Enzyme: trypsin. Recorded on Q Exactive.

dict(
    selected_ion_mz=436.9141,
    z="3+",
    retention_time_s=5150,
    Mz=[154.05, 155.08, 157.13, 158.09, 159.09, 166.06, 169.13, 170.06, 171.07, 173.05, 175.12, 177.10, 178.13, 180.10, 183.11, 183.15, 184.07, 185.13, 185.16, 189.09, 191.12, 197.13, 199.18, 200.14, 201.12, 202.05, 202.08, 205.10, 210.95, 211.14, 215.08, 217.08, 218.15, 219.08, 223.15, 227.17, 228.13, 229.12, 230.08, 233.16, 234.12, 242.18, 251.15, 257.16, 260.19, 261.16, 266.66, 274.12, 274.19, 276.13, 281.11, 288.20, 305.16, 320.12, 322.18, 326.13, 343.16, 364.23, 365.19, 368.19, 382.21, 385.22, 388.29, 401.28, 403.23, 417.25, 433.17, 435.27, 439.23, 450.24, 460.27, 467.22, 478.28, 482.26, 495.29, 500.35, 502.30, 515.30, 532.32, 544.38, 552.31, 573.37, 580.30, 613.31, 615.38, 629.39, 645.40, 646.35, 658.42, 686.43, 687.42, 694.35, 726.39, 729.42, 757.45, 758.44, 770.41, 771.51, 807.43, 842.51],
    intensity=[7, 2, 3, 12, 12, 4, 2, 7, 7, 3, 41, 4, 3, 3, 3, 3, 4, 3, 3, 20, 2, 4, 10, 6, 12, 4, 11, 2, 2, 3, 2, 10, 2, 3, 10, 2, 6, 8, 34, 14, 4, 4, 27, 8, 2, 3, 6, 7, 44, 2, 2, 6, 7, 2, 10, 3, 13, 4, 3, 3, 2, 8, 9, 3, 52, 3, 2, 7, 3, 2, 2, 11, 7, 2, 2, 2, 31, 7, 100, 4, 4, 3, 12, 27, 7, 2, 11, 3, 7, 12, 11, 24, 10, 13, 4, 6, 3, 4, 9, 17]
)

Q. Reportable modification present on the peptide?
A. No modification to report.

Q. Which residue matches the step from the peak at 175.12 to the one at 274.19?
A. Spacing 99.07 -> valine (V), residue mass 99.07.

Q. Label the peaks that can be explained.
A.
| m/z | ion |
|---|---|
| 175.12 | y1 |
| 274.19 | y2 |
| 403.23 | y3 |
| 502.30 | y4 |
| 615.38 | y5 |
| 729.42 | y6 |
| 842.51 | y7 |
| 217.08 | b2 |
| 467.22 | b4 |
| 580.30 | b5 |
| 694.35 | b6 |
| 807.43 | b7 |
| 158.09 | y1-NH3 |
| 257.16 | y2-NH3 |
| 385.22 | y3-H2O |
| 189.09 | a2 |
| 439.23 | a4 |
| 552.31 | a5 |
| 364.23 | int. LHL |
| 365.19 | int. HLN |
| 478.28 | int. LHLN |

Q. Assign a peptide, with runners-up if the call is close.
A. SELHLNIVEVR (prob. 99%)

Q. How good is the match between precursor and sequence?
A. theoretical_mz=436.9139; error=+0.6 ppm.